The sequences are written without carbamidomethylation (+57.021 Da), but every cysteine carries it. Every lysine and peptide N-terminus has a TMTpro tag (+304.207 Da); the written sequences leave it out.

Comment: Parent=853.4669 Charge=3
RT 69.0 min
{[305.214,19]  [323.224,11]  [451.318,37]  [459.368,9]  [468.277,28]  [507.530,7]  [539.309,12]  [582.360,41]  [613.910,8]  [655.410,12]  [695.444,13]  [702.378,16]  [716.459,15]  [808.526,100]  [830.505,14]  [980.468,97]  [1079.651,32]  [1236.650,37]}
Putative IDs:
* YAYYDTERIGVDLIMK (prob. 99%)
Formula: C105[13C]14H186N22[15N]4O33S; Monoisotopic mass: 2557.3747 Da; Matched intensity: 78%; Bonds covered: 9 of 15; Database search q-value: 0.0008; From protein: Eukaryotic translation initiation factor 3 subunit F (EIF3F, O00303); Taxon: Homo sapiens; Precursor neutral mass: 2557.379 Da
Peak assignments: {"y1": 451.32, "y2": 582.36, "y3": 695.44, "y4": 808.53, "y7": 1079.65, "b1": 468.28, "b2": 539.31, "b3": 702.38, "b5": 980.47, "tag ion": 305.21}

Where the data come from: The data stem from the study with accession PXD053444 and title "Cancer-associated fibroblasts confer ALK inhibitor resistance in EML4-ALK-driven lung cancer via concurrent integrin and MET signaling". The sample analysed here came from Homo sapiens. Recorded for this sample: run type: fraction series; extract: whole proteome (no phospho-enrichment); tmt channels: vehicle (DMSO) or ALK inhibitor (AL1), monoculture or coculture with fibroblasts, 4 replicates each; fraction: 18. The protein sample was treated with trypsin for digestion. Acquired on Q Exactive.